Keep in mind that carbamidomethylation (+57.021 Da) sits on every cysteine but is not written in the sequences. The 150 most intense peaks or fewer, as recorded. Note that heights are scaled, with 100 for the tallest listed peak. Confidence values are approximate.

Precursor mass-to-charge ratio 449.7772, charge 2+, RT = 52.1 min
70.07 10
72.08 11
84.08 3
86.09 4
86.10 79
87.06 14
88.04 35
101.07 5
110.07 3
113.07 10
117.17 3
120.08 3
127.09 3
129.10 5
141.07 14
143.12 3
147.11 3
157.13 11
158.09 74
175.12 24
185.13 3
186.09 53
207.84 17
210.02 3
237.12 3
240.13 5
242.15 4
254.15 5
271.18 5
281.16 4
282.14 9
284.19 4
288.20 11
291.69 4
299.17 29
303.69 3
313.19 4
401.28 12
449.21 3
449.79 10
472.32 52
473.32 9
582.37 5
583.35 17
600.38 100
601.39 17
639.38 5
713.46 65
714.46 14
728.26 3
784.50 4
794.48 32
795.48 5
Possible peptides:
* NALQALIR: almost certain, 99%
Molecular formula: C39H71N13O11
Mass error: +0.3 ppm
Organism: Amycolatopsis mediterranei
Observed mass: 897.540 Da
Residues whose order the peaks leave open: none
Marked peaks:
- 86.10: immonium L/I
- 87.06: a1
- 101.07: immonium Q
- 157.13: int. AL-CO
- 158.09: a2
- 175.12: y1
- 185.13: int. AL
- 186.09: b2
- 242.15: int. LQ
- 271.18: a3
- 281.16: b3-H2O
- 282.14: b3-NH3
- 288.20: y2
- 299.17: b3
- 313.19: int. ALQ
- 401.28: y3
- 472.32: y4
- 473.32: y4 13C
- 583.35: y5-NH3
- 600.38: y5
- 601.39: y5 13C
- 713.46: y6
- 714.46: y6 13C
- 784.50: y7

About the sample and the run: The sample under study is from Amycolatopsis mediterranei S699. Conditions of this sample: material: cells. Peptides were generated by digestion with trypsin. Which instrument? Q Exactive.